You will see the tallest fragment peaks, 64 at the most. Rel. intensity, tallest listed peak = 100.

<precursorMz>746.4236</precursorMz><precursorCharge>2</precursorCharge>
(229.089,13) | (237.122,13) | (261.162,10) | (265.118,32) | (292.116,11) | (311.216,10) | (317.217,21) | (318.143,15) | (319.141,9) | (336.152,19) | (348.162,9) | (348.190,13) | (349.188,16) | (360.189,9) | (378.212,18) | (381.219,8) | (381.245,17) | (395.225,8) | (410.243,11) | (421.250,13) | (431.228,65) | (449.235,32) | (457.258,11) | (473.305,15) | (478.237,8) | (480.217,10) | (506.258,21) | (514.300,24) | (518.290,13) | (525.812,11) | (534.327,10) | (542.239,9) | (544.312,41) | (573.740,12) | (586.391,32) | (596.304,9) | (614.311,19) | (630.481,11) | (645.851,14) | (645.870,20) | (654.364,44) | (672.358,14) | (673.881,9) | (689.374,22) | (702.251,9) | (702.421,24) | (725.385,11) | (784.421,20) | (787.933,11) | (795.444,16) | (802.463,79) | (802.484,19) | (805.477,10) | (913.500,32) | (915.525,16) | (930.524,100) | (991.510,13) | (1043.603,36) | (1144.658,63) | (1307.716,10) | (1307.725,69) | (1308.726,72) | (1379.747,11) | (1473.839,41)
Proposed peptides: {"LAYTLQTDLGVAVK": 0.99}
Modifications: none
Elemental formula: C68H114N16O21
Precursor mass error: -1.2 ppm
Bonds covered: 8 of 13
Observed mass: 1490.833 Da
Interpreted peaks: YT-CO internal = 237.122, YT internal = 265.118, y3 = 317.217, AYT-H2O internal = 318.143, AYT internal = 336.152, b3 = 348.190, b4-H2O = 431.228, b4 = 449.235, y9-NH3++ = 457.258, y5 = 473.305, YTLQ internal = 506.258, b5-H2O = 544.312, y6 = 586.391, y12-NH3++ = 645.851, y12++ = 654.364, y8 = 802.463, y9-NH3 = 913.500, y9 = 930.524, y10 = 1043.603, y11 = 1144.658, y12 = 1307.725, y12 13C = 1308.726

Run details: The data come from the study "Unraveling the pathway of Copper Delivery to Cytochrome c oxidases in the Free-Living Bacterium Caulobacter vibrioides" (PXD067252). The sample was taken from Caulobacter vibrioides NA1000. Conditions of this sample: strain: NA1000; material: whole cells. Proteolysis was carried out with trypsin. Mass spectrometer: timsTOF Pro.